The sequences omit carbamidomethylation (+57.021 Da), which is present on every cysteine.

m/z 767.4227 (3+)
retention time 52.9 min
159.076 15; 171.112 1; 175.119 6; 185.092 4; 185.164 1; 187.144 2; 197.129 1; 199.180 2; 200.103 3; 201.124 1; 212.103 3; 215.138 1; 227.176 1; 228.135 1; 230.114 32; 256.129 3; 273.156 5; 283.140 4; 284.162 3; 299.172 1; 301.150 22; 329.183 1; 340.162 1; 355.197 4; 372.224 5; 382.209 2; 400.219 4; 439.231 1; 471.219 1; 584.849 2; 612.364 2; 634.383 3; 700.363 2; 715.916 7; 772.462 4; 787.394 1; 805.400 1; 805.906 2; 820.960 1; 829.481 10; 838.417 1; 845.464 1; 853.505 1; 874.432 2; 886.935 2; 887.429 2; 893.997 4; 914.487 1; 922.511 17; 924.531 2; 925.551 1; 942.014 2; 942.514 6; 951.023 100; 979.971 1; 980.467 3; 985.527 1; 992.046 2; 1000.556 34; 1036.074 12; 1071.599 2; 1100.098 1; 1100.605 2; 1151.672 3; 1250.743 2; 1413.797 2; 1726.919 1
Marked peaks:
175.12 y1 +R
584.85 y10^2+
634.38 y11^2+ +V
715.92 y12^2+ +Y
772.46 y13^2+ +L
829.48 y14^2+ +N
894.00 y15^2+ +E
922.51 y16^2+ +G
951.02 y17^2+ +G
1000.56 y18^2+ +V
1036.07 y19^2+ +A
1071.60 y20^2+ +A
1100.10 y21^2+ +G
159.08 b2 +TG
230.11 b3 +A
301.15 b4 +A
400.22 b5 +V
612.36 y5-NH3
853.51 y7-NH3
924.53 y8-NH3
1151.67 y10-NH3
1250.74 y11-NH3
1413.80 y12-NH3
820.96 y14-NH3^2+
942.01 y17-H2O^2+
942.51 y17-NH3^2+
992.05 y18-NH3^2+
212.10 b3-H2O
283.14 b4-H2O
382.21 b5-H2O
439.23 b6-H2O
273.16 a4
372.22 a5
171.11 int(AV)
200.10 int(AQ)
228.14 int(NL)
299.17 int(NLA)
1100.61 y21^2+ 13C
Sequence: TGAAVGGENLYVNLAQIGQIRR (confidence 99%)
PTMs: none
Calculated monoisotopic mass: 2299.2397 Da
Share of listed intensity explained: 87%
Protein match: Tellurium resistance protein terA (Partial) (terA, Q0RDE9)
Location: 118-139
Taxon: Frankia alni
Stretches of unproven order: N13-R21

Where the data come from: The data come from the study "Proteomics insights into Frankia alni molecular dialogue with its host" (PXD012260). The sample under study is from Frankia alni ACN14a. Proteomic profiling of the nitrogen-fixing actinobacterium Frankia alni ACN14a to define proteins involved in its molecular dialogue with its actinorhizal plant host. Recorded for this sample: strain: ACN14a. Digestion protease: trypsin. What were the spectra measured on? Q Exactive.